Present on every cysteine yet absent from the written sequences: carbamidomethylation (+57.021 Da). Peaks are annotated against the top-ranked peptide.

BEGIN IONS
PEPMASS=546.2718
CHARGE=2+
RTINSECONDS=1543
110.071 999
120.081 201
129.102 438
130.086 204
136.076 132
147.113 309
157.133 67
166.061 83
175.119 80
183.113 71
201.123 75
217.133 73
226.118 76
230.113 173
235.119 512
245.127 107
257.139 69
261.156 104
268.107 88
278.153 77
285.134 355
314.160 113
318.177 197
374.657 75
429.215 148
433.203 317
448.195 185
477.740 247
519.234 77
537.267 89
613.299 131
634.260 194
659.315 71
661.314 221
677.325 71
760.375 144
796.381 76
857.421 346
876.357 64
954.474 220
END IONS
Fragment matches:
- y(1) +K, 147.11
- y(2) +M, 278.15
- y(5) +FST, 613.30
- y(6) +F, 760.38
- y(7) +P, 857.42
- y(7)++, 429.22
- y(8) +P, 954.47
- y(8)++, 477.74
- b(2) +HP, 235.12
- y(1)-H2O, 129.10
- y(1)-NH3, 130.09
- b(3)-H2O, 314.16
- b(7)-H2O, 796.38
- parent-H2O++, 537.27
- internal PF-CO, 217.13
- internal PF, 245.13
- internal PPFFST, 677.33
- immonium H, 110.07
- immonium F, 120.08
ID: HPPFFSTMK (firm, 99%)
PTMs: none; Elemental formula: C52H74N12O12S; Share of listed intensity explained: 62%; Precursor neutral mass: 1090.529 Da

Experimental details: The protease here was trypsin. Spectra were acquired by HCD fragmentation; the instrument was Q Exactive.